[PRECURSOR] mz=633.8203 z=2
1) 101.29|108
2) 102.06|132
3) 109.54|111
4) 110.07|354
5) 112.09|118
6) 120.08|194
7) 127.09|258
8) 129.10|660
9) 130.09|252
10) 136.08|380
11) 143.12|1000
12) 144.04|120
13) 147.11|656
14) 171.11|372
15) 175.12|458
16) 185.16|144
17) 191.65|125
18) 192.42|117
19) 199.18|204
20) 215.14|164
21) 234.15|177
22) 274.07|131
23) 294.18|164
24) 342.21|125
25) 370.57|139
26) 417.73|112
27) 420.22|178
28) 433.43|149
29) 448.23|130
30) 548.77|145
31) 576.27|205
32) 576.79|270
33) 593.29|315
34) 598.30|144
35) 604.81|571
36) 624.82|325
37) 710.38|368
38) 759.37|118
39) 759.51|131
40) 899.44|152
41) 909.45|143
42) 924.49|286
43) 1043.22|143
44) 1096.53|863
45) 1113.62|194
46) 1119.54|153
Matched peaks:
ion	m/z
y1	147.11
y2	234.15
y5	710.38
y7	924.49
y9	1096.53
y9++	548.77
y10++	598.30
b2	171.11
y1-H2O	129.10
y1-NH3	130.09
a2	143.12
prec-H2O++	624.82
imm(Y)	136.08
Possible identities:
1) AVGDDVAK[GG]YSK	confident, 99%
Modified residues: a diglycine remnant of ubiquitin on K8; Molecular formula: C54H87N15O20; Monoisotopic mass: 1265.6252 Da; Error: +0.7 ppm; Intensity explained: 48%; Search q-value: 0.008; Measured neutral mass: 1265.626 Da

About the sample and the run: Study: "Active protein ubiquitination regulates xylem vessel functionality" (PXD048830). Sample species: Arabidopsis thaliana. Experimental condition: material: seedling; treatment: dexamethasone (DEX); dose: 10 uM; time: 6 h; medium: Murashige and Skoog medium; extract: ubiquitin remnant (K-ε-GG) peptide immunoprecipitation. The digesting enzyme was trypsin. Instrument: Q Exactive Plus, HCD.